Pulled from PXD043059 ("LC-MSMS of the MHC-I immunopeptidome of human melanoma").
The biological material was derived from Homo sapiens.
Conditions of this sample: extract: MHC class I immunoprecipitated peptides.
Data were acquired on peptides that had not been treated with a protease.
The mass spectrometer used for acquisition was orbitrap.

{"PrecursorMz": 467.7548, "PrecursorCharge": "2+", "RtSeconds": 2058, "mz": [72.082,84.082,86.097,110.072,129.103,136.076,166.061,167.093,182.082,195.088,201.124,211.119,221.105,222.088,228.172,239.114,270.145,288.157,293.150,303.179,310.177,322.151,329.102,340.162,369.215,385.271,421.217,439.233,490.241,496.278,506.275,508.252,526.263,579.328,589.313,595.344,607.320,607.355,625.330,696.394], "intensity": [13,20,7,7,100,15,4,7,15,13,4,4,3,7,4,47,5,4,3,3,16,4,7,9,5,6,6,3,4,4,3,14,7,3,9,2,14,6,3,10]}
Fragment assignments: y1+ +Y 182.082; y2+ +K 310.177; y4+ +SV 496.278; y5+ +V 595.344; y6+ +T 696.394; b2+ +TH 239.114; b3+ +T 340.162; b4+ +V 439.233; b5+ +S 526.263; b6+ +V 625.330; y2-NH3+ 293.150; b2-H2O+ 221.105; b3-H2O+ 322.151; b4-H2O+ 421.217; b5-H2O+ 508.252; b6-H2O+ 607.320; a2+ 211.119; int TV 201.124; int VK 228.172; int TVS-H2O 270.145; int TVS 288.157; immonium V 72.082; immonium K-NH3 84.082; immonium H 110.072; immonium Y 136.076
Proposed peptide: THTVSVKY - 99%
Molecular formula: C42H67N11O13; Theoretical neutral mass: 933.4920 Da; Share of listed intensity explained: 56%; Backbone bonds with an ion: 6 of 7; Protein match: Filamin-A (FLNA, P21333); Position in protein: 2209-2216; Species: Homo sapiens; Precursor neutral mass: 933.495 Da; Residues the ladder does not order: T1-H2